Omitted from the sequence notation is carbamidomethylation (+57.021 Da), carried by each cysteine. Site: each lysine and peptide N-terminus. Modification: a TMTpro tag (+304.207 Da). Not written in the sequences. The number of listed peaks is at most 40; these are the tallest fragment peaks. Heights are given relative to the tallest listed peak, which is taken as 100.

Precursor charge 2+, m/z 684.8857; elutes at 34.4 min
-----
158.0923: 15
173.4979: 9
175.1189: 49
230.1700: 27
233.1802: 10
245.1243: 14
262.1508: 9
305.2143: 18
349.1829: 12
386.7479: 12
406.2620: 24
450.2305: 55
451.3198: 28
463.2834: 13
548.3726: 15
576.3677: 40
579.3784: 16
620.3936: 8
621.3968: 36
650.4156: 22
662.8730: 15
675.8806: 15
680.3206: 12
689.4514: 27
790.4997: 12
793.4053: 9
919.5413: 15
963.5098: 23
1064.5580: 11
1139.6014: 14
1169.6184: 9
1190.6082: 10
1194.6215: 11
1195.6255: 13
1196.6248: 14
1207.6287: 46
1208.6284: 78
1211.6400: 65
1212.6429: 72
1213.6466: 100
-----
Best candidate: TGLLTETSSR [99%]
Modifications: only the fixed ones; Mass error: -0.9 ppm; Explained intensity: 38%; Bonds covered: 9 of 9; Stretches of unproven order: none
Peaks accounted for:
-----
158.0923: 15 = y1-NH3+
173.4979: 9 = ?
175.1189: 49 = y1+
230.1700: 27 = ?
233.1802: 10 = ?
245.1243: 14 = y2-NH3+
262.1508: 9 = y2+
305.2143: 18 = tag ion
349.1829: 12 = y3+
386.7479: 12 = ?
406.2620: 24 = b1+
450.2305: 55 = y4+
451.3198: 28 = ?
463.2834: 13 = b2+
548.3726: 15 = a3+
576.3677: 40 = b3+
579.3784: 16 = ?
620.3936: 8 = ?
621.3968: 36 = ?
650.4156: 22 = ?
662.8730: 15 = ?
675.8806: 15 = p-H2O++
680.3206: 12 = y6+
689.4514: 27 = b4+
790.4997: 12 = b5+
793.4053: 9 = y7+
919.5413: 15 = b6+
963.5098: 23 = y9+
1064.5580: 11 = ?
1139.6014: 14 = ?
1169.6184: 9 = ?
1190.6082: 10 = ?
1194.6215: 11 = ?
1195.6255: 13 = ?
1196.6248: 14 = ?
1207.6287: 46 = ?
1208.6284: 78 = ?
1211.6400: 65 = ?
1212.6429: 72 = ?
1213.6466: 100 = ?
-----

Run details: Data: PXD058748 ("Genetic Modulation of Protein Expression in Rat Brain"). Taxon: Rattus norvegicus. Recorded for this sample: material: whole brain. The protease here was trypsin. How were the spectra acquired? On Orbitrap Fusion, using HCD.